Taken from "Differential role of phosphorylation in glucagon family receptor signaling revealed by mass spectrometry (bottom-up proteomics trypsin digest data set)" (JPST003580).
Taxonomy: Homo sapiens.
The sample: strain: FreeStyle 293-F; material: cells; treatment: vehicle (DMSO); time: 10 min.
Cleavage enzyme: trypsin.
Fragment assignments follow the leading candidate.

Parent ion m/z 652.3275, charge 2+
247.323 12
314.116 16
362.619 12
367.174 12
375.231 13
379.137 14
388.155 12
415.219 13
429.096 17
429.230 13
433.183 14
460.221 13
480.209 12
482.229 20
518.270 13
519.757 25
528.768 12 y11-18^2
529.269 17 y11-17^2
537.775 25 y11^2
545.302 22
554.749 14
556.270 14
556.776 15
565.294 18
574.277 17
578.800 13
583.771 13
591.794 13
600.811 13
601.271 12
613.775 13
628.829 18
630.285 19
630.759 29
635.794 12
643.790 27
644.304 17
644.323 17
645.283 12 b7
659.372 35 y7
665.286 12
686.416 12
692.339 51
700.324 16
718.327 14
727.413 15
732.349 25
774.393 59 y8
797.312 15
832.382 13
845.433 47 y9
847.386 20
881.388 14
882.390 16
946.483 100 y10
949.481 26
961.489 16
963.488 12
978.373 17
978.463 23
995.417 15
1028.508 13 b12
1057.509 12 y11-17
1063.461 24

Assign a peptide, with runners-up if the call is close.
SAAQTADGGGLVEK
Estimated probability: 99%
Other candidates: none